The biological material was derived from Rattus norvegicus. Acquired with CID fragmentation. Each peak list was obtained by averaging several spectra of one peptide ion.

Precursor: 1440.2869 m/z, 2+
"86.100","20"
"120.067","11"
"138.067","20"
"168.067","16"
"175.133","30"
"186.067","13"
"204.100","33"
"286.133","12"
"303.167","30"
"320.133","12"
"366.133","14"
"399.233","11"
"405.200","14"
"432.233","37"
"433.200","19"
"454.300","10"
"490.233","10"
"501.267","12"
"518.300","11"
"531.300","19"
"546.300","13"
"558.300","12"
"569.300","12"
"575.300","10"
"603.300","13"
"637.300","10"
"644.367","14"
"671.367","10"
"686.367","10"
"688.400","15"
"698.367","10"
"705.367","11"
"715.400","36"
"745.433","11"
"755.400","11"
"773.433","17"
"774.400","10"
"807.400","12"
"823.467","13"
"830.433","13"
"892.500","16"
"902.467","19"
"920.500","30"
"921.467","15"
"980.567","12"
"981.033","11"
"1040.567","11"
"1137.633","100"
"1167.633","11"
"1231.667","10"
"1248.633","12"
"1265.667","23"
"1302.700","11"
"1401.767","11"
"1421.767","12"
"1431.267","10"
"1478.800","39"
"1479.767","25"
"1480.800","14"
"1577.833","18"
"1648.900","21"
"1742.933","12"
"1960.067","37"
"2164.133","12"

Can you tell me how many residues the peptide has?
A total of 28 residues.

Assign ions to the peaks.
303.167 -> y2+; 432.233 -> y3+; 531.300 -> y4+; 644.367 -> y5+; 715.400 -> y6+; 830.433 -> y7+; 1040.567 -> y9+; 1137.633 -> y10+; 1265.667 -> y11+; 1421.767 -> y13+; 1478.800 -> y14+; 1577.833 -> y15+; 1648.900 -> y16+; 1960.067 -> y19+; 980.567 -> y19++; 2164.133 -> y21+; 1167.633 -> y23++; 320.133 -> b3+; 433.200 -> b4+; 546.300 -> b5+; 603.300 -> b6+; 773.433 -> b8+; 920.500 -> b9+; 1231.667 -> b12+; 1302.700 -> b13+; 1401.767 -> b14+; 1742.933 -> b18+; 1248.633 -> y11-NH3+; 698.367 -> b7-H2O+; 755.400 -> b8-H2O+; 902.467 -> b9-H2O+; 518.300 -> a5+; 1431.267 -> p-H2O++; 286.133 -> internal-DGI

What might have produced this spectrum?
FDGILGLGFPTLAVGGVQPPLDALVEQR
Est. probability: 99%

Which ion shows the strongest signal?
m/z 1137.633 is assigned as y10+, that is, the last 10 residues (PPLDALVEQR), charge 1+.

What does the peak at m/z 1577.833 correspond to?
m/z 1577.833 is labelled y15+, which refers to the last 15 residues (VGGVQPPLDALVEQR), charge 1+.

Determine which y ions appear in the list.
y2, y3, y4, y5, y6, y7, y9, y10, y11, y13, y14, y15, y16, y19, y21 and y23.

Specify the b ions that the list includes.
b3, b4, b5, b6, b8, b9, b12, b13, b14 and b18.